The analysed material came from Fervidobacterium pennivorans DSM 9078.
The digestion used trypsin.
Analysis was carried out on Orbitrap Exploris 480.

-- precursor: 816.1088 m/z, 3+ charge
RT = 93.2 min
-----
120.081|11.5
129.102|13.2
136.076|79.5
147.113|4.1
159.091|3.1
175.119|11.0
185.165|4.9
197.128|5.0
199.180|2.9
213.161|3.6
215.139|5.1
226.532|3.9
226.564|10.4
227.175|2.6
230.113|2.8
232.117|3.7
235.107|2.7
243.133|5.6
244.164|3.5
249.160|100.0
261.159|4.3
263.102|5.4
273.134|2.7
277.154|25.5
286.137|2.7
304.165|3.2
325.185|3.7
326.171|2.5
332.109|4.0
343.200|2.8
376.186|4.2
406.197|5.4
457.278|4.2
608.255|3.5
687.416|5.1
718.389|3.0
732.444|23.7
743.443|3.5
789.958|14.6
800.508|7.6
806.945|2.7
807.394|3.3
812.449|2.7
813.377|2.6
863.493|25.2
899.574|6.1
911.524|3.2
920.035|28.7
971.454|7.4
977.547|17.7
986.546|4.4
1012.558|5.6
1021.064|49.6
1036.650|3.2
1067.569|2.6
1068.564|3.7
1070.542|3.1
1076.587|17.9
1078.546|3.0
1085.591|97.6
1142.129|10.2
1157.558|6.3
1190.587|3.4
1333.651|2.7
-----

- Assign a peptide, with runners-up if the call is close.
  YIESDLFDATRVHVLNVVLSR, probability 0.99

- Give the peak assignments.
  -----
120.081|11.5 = F immonium
129.102|13.2 = none
136.076|79.5 = Y immonium
147.113|4.1 = none
159.091|3.1 = none
175.119|11.0 = y1
185.165|4.9 = internal-VL-CO
197.128|5.0 = none
199.180|2.9 = none
213.161|3.6 = internal-VL
215.139|5.1 = internal-IE-CO
226.532|3.9 = none
226.564|10.4 = none
227.175|2.6 = none
230.113|2.8 = none
232.117|3.7 = none
235.107|2.7 = internal-FD-CO
243.133|5.6 = internal-IE
244.164|3.5 = none
249.160|100.0 = a2
261.159|4.3 = internal-LF
263.102|5.4 = internal-FD
273.134|2.7 = none
277.154|25.5 = b2
286.137|2.7 = none
304.165|3.2 = none
325.185|3.7 = none
326.171|2.5 = none
332.109|4.0 = internal-ESD
343.200|2.8 = none
376.186|4.2 = internal-DLF
406.197|5.4 = b3
457.278|4.2 = y4-NH3
608.255|3.5 = b5
687.416|5.1 = y6
718.389|3.0 = none
732.444|23.7 = y13++
743.443|3.5 = none
789.958|14.6 = y14++
800.508|7.6 = y7
806.945|2.7 = none
807.394|3.3 = none
812.449|2.7 = none
813.377|2.6 = none
863.493|25.2 = y15++
899.574|6.1 = y8
911.524|3.2 = y16-NH3++
920.035|28.7 = y16++
971.454|7.4 = none
977.547|17.7 = y17++
986.546|4.4 = none
1012.558|5.6 = y18-NH3++
1021.064|49.6 = y18++
1036.650|3.2 = none
1067.569|2.6 = none
1068.564|3.7 = none
1070.542|3.1 = none
1076.587|17.9 = y19-H2O++
1078.546|3.0 = none
1085.591|97.6 = y19++
1142.129|10.2 = y20++
1157.558|6.3 = none
1190.587|3.4 = none
1333.651|2.7 = none
-----

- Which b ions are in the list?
  b2, b3 and b5.

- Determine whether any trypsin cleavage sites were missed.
  Yes; the enzyme missed 1, after R11.